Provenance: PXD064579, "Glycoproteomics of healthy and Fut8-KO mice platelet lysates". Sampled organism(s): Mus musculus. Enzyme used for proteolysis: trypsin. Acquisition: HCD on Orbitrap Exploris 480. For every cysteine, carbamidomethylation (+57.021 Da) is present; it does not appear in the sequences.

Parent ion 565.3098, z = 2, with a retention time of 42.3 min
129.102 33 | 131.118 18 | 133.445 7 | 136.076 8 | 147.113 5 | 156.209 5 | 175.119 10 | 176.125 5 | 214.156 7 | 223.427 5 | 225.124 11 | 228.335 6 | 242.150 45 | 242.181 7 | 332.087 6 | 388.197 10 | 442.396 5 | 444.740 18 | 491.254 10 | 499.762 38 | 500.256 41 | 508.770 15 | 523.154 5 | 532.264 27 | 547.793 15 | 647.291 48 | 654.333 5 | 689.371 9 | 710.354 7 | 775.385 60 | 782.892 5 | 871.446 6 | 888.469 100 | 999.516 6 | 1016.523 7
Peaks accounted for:
| m/z | ion |
|---|---|
| 175.119 | y1 |
| 532.264 | y4 |
| 647.291 | y5 |
| 775.385 | y6 |
| 388.197 | y6^2+ |
| 888.469 | y7 |
| 444.740 | y7^2+ |
| 1016.523 | y8 |
| 508.770 | y8^2+ |
| 242.150 | b2 |
| 871.446 | y7-17 |
| 499.762 | y8-18^2+ |
| 500.256 | y8-17^2+ |
| 225.124 | b2-17 |
| 214.156 | a2 |
Rank 1: IQLKDWNGR
Assignment confidence: 99%
Elemental formula: C50H80N16O14
Matched intensity: 72%
Bond coverage: 6 of 8
Source protein: Fibrinogen gamma chain (Fgg, Q8VCM7)
Location: 273-281
Neutral mass: 1128.605 Da